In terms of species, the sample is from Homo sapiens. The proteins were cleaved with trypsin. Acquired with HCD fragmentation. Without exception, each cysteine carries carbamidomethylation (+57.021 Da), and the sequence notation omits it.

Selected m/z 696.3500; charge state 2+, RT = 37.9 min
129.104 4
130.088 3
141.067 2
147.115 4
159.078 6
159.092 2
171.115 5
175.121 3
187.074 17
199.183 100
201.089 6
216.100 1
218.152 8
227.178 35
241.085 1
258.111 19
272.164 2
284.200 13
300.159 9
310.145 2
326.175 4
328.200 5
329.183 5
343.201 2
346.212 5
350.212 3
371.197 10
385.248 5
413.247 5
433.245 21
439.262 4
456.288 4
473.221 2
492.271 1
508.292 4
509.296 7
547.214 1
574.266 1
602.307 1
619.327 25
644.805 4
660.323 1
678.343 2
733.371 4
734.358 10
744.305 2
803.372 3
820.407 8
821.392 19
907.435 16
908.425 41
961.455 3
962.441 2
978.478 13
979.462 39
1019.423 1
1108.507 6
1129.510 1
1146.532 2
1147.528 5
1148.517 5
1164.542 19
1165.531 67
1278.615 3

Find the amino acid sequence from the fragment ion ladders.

Precursor: m/z 696.3500; charge: 2+; neutral mass: 1390.685 Da.

y series from the C-terminal end, starting value H2O + H+ (19.018):
y1 147.115: +128.097 = K
y2 218.152: +71.037 = A
y3 346.212: +128.060 = Q
y4 433.245: +87.033 = S
y5 619.327: +186.082 = W
y6 734.358: +115.031 = tentatively D
y7 821.392: +87.034 = S
y8 908.425: +87.033 = S
y9 979.462: +71.037 = A
y10 1108.507: +129.045 = E
y11 1165.531: +57.024 = G
y12 1278.615: +113.084 = L/I
Step from the last y ion to MH+: 113.08 = L/I

b series from the N-terminal end, starting value H+ (1.007):
b2 227.178: +226.171 = tentatively L/I + L/I
b3 284.200: +57.022 = G
b4 413.247: +129.047 = E

That gives LLGEASS[115.031]WSQAK; these steps do not settle the rest. L stands for leucine or isoleucine, which have the same mass.

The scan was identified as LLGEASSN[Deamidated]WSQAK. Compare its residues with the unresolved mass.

The gap of 115.031 is N[Deamidated], calculated 115.027.
Whole peptide: calculated 1390.673 Da, measured 1390.685.

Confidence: 0.99
Identified fragments:
ion	m/z
y1	147.115
y2	218.152
y3	346.212
y4	433.245
y5	619.327
y6	734.358
y7	821.392
y8	908.425
y9	979.462
y10	1108.507
y11	1165.531
y12	1278.615
b2	227.178
b3	284.200
b4	413.247
y1-H2O	129.104
y1-NH3	130.088
y3-H2O	328.200
y3-NH3	329.183
y5-NH3	602.307
y7-H2O	803.372
y9-H2O	961.455
y9-NH3	962.441
y11-H2O	1147.528
y11-H2O^2+	574.266
a2	199.183
a4	385.248
internal-AS-H2O	141.067
internal-AS	159.078
internal-LG	171.115
internal-GE	187.074
internal-EA	201.089
internal-SQ	216.100
internal-GEA	258.111
internal-LGE	300.159
internal-LGEA	371.197
internal-WSQA	473.221
imm(W)	159.092